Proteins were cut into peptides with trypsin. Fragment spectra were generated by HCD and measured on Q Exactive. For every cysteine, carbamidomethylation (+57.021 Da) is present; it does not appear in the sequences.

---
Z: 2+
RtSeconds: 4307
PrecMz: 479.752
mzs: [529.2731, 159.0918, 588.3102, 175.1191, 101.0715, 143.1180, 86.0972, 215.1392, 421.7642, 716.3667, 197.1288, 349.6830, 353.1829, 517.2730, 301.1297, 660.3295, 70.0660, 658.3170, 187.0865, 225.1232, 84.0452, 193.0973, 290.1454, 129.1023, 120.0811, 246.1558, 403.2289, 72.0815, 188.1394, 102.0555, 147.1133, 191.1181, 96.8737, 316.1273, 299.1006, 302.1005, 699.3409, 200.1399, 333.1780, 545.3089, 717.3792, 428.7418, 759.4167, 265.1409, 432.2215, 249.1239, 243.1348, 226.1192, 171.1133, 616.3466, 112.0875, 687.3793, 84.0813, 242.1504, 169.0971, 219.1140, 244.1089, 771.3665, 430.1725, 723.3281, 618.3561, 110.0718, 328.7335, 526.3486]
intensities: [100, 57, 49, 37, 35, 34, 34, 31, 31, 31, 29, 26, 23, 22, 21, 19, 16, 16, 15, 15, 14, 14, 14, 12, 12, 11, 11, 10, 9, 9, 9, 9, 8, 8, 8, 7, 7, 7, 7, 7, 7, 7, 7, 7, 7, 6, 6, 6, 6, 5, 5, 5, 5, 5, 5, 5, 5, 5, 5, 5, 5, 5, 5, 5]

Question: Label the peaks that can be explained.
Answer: 84.0452 -> immonium E-H2O, 86.0972 -> immonium L/I, 101.0715 -> immonium Q, 102.0555 -> a1, 112.0875 -> immonium R-NH3, 175.1191 -> y1, 215.1392 -> a2, 225.1232 -> b2-H2O, 243.1348 -> b2, 290.1454 -> y2, 349.6830 -> y6-H2O²⁺, 353.1829 -> b3-H2O, 403.2289 -> y3, 517.2730 -> y4, 588.3102 -> y5, 699.3409 -> y6-NH3, 716.3667 -> y6

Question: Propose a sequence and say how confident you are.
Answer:
1. ELQANLDR: 99%
Apparently also in the isolation window: GGWEPGEAR (2+, m/z 479.72): 246.1558 -> y2, 301.1297 -> b3, 430.1725 -> b4, 432.2215 -> y4, 529.2731 -> y5, 658.3170 -> y6